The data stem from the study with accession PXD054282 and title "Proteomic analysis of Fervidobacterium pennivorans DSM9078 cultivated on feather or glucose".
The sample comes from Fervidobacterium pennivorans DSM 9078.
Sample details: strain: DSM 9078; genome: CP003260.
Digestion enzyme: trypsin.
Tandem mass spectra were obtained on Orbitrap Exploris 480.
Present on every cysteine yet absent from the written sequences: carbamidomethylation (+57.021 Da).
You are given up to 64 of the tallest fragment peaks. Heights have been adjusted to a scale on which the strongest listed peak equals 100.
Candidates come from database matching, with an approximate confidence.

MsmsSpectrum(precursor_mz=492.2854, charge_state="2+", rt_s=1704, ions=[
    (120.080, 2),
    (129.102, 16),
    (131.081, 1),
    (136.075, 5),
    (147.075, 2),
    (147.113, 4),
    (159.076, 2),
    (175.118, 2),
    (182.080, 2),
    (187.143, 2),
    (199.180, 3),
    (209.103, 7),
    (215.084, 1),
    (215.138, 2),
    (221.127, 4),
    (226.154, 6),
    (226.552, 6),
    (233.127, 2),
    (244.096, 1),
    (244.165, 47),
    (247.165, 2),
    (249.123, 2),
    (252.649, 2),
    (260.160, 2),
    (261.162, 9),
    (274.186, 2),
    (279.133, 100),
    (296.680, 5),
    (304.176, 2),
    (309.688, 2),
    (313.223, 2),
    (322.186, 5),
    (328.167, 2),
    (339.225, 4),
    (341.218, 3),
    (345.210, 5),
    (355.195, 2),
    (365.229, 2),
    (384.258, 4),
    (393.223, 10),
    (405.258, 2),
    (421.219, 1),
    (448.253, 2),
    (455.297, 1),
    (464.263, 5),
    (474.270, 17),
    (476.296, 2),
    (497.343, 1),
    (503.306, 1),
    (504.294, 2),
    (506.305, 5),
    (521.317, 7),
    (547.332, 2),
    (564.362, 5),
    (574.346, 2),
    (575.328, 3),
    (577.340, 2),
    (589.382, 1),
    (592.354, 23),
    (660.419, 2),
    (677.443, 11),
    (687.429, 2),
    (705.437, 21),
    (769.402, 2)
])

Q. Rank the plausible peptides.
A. KAIAHAIPY
Probability correct: 0.98
Alternatives: none

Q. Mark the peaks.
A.
* 279.133 = y2
* 592.354 = b6
* 705.437 = b7
* 677.443 = a7
* 393.223 = internal AIAH
* 261.162 = b5^2+
* 521.317 = b5
* 209.103 = internal AH
* 322.186 = internal IAH
* 136.075 = imm. Y
* 564.362 = a6
* 296.680 = b6^2+
* 384.258 = b4
* 575.328 = b6-NH3
* 574.346 = b6-H2O
* 182.080 = y1
* 687.429 = b7-H2O
* 252.649 = b5-NH3^2+
* 504.294 = b5-NH3
* 313.223 = b3
* 503.306 = b5-H2O

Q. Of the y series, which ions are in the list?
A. y1 and y2.

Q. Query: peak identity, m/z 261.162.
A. At m/z 261.162: b5^2+, corresponding to the first 5 residues (KAIAH), charge 2+.